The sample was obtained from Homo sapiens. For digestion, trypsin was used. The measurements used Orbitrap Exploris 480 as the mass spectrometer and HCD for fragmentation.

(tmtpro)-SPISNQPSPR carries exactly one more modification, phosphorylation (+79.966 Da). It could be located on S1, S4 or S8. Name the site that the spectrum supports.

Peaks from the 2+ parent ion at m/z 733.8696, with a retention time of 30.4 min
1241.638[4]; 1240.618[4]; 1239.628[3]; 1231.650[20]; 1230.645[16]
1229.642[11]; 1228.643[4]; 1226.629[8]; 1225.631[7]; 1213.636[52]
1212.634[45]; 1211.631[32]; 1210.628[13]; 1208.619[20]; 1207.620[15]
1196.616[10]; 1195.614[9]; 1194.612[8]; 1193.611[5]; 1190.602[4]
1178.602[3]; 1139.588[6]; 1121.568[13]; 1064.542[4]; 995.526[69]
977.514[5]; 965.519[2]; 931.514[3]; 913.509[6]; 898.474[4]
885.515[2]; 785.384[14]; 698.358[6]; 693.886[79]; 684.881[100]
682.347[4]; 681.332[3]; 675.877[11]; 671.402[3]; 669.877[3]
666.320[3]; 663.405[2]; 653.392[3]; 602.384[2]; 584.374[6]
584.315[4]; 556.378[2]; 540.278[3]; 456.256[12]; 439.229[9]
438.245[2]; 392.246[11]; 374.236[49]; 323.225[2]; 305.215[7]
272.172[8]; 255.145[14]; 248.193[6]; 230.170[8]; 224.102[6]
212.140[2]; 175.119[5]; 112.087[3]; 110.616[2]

The peptide is (tmtpro)-S(ph)PISNQPSPR; the site is S1. Placement on S1 fits y7 at 785.384, y8 at 898.474 and y9 at 995.526; placement on S4 does not. Localization to S1 is in line with y4 at 456.256, y7 at 785.384 and y9 at 995.526; localization to S8 is not.

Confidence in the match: 99%
Marked peaks:
ion	m/z
imm(R-NH3)	112.087
y1	175.119
y2-NH3	255.145
y2	272.172
intact tag	305.215
y4-H2O	438.245
y4-NH3	439.229
y4	456.256
int. PISNQ	540.278
y5	584.315
b3-H3PO4	584.374
b4-H3PO4	671.402
y6-NH3	681.332
b3	682.347
p-H3PO4²⁺	684.881
y6	698.358
y7	785.384
y8	898.474
b6-H3PO4	913.509
y9-H2O	977.514
y9	995.526